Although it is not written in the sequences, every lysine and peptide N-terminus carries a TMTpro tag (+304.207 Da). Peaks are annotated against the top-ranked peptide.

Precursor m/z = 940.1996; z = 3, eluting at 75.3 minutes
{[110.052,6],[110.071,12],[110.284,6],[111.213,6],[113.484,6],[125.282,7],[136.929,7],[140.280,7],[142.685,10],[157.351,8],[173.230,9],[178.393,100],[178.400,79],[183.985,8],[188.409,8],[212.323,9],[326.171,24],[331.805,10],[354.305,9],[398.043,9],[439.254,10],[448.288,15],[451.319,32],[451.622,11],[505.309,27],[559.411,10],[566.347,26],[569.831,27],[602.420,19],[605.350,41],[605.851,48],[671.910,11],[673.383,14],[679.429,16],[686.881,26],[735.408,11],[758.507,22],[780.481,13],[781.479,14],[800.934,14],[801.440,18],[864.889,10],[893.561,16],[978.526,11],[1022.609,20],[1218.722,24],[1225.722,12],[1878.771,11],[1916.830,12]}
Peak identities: 605.851: b9²⁺ 13C, 605.350: b9²⁺, 451.319: y1, 505.309: b7²⁺, 569.831: b8²⁺, 566.347: y2, 686.881: b10²⁺, 1218.722: y8, 326.171: internal LDP, 758.507: b5, 1022.609: y6, 602.420: b3, 801.440: b12²⁺ 13C, 679.429: y3, 893.561: y5, 448.288: b6²⁺, 800.934: b12²⁺, 780.481: y4, 110.071: imm H, 439.254: internal PVEL
Matches:
  ILAVGHNEAYLDPVELTLDK 0.99
PTMs: only the fixed ones; Error: -0.1 ppm; Bond coverage: 14 of 19; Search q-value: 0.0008; Taxon: Saccharomyces cerevisiae; Observed mass: 2817.577 Da; Residues the ladder does not order: I1-A3, V4-G5, L11-D12, P13-V14

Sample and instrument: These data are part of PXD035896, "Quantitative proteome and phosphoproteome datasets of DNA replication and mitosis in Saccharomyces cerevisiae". Taxon: Saccharomyces cerevisiae. Experimental condition: strain: W303; material: cells; genotype: wild type; medium: YEPD (yeast extract, peptone, glucose); method: TMT isobaric labelling. Proteins were proteolysed with trypsin. Note that fragmentation was by HCD.